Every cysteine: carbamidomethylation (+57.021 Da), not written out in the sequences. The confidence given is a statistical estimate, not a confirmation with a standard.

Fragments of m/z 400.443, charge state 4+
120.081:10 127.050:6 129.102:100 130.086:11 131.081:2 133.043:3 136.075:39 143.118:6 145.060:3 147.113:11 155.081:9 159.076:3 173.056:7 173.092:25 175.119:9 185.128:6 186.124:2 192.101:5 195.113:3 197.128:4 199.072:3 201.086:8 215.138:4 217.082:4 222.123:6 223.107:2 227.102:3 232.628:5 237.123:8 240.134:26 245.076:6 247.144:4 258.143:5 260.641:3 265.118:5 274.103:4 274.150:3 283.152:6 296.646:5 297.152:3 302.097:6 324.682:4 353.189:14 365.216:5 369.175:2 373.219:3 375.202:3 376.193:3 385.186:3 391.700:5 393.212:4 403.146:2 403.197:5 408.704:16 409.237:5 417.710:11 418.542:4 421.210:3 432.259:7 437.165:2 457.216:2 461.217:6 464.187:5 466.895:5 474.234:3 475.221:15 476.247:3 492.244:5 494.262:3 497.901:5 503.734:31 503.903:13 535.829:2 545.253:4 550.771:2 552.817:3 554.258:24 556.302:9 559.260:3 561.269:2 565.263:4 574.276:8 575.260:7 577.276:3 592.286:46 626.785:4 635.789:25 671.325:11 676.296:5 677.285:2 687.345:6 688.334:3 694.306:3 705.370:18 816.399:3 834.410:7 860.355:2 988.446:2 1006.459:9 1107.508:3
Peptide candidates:
* AEKYTGDEICREK	99%
Elemental formula: C66H107N19O25S
Matched intensity: 67%
Cleavages seen: 10 of 12
Fragment annotation: 129.102 y1-18 | 130.086 y1-17 | 131.081 internal TG-28 | 133.043 C(cam) immonium | 136.075 Y immonium | 145.060 internal GD-28 | 147.113 y1 | 159.076 internal TG | 173.056 internal GD | 173.092 a2 | 201.086 b2 | 217.082 internal DE-28 | 237.123 internal YT-28 | 245.076 internal DE | 258.143 y2-18 | 265.118 internal YT | 274.103 internal TGD | 296.646 y4^2 | 297.152 b5^2 | 302.097 internal GDE | 353.189 y5^2 | 375.202 internal KYT-18 | 393.212 internal KYT | 403.146 internal TGDE | 403.197 internal EKY-18 | 408.704 y6-18^2 | 417.710 y6^2 | 421.210 internal EKY | 432.259 y3 | 437.165 internal YTGD | 466.895 y11^3 | 474.234 b4-18 | 475.221 y7^2 | 492.244 b4 | 503.734 y8^2 | 545.253 y9-18^2 | 554.258 y9^2 | 559.260 internal EICR | 574.276 y4-18 | 592.286 y4 | 626.785 y10-18^2 | 635.789 y10^2 | 705.370 y5 | 816.399 y6-18 | 834.410 y6 | 988.446 y8-18 | 1006.459 y8 | 1107.508 y9

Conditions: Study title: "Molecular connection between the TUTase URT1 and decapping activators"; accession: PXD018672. Species of origin: Arabidopsis thaliana.